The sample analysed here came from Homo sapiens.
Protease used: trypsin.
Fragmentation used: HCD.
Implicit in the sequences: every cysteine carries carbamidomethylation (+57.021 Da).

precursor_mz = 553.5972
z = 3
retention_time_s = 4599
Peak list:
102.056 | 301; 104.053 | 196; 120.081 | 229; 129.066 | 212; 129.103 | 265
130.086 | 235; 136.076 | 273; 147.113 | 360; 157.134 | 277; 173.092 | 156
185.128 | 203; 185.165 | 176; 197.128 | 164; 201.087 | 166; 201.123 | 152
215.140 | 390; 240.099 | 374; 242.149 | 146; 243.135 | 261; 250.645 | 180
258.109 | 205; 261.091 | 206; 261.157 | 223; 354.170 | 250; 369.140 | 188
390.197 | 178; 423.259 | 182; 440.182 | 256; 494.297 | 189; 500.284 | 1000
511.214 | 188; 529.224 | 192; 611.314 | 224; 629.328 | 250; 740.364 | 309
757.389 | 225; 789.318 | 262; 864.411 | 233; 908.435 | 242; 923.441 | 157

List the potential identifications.
1. EQEAAMEIQEPAANK (confident, 99%)

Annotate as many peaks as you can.
102.056  a1
104.053  imm(M)
129.103  y1-H2O
130.086  y1-NH3
147.113  y1
173.092  internal-EA-CO
201.087  internal-EA
215.140  internal-EI-CO
240.099  b2-H2O
242.149  internal-IQ
243.135  internal-EI
250.645  y5^2
258.109  b2
261.091  internal-ME
261.157  y2
369.140  b3-H2O
440.182  b4-H2O
500.284  y5
511.214  b5-H2O
529.224  b5
611.314  y6-H2O
629.328  y6
740.364  y7-NH3
757.389  y7
789.318  b7

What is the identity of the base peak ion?
Assignment for m/z 500.284: y5, i.e. the last 5 residues (PAANK), charge 1+.

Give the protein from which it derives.
PHD finger protein 3 (PHF3, Q92576), residues 1069 to 1083.